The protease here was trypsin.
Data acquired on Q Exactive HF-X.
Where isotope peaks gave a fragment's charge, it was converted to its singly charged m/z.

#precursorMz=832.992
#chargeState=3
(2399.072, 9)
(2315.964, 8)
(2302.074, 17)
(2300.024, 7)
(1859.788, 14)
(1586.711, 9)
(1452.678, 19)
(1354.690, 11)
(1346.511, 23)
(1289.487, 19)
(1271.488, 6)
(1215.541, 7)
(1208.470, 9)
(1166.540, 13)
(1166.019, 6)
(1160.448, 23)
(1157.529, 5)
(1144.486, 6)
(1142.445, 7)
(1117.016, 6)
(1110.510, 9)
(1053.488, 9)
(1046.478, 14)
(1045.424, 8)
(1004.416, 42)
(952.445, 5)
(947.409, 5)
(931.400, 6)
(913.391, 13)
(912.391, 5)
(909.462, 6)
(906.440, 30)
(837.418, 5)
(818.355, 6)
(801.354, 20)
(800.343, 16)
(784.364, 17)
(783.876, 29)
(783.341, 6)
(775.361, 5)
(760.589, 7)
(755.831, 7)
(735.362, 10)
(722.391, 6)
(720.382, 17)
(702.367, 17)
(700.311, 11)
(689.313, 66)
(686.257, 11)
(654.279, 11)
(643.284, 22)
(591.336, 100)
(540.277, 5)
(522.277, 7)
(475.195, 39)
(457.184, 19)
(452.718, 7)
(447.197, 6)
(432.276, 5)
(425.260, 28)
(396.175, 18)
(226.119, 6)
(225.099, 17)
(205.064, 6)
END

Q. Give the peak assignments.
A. 205.064 internal GM(ox), 225.099 b2, 226.119 internal PAG, 425.260 y3, 447.197 a4, 457.184 b4-H2O, 475.195 b4, 591.336 y5-H3PO4, 643.284 b6, 689.313 y5, 700.311 b7, 720.382 y6-H3PO4, 783.341 b8-H2O, 800.343 prec-H3PO4+++, 801.354 b8, 818.355 y6, 906.440 y8-H3PO4, 912.391 b9-H2O, 947.409 y7, 1004.416 y8, 1045.424 b10, 1053.488 y9-H3PO4, 1110.510 y10-H3PO4, 1142.445 b11-H2O, 1144.486 y10-CH4SO, 1160.448 b11, 1208.470 y10, 1271.488 b12-H2O, 1289.487 b12, 1346.511 b13

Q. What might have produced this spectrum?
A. HSSYPAGTEDDEGM(ox)GEEPS(ph)PFR(+6)
How sure: 99%
Alternatives: none found

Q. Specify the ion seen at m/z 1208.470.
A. m/z 1208.470 is due to y10, that is, the last 10 residues (GMGEEPSPFR), charge 1+.

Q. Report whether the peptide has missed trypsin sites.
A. None were missed.

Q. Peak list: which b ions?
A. b2, b4, b6, b7, b8, b10, b11, b12 and b13.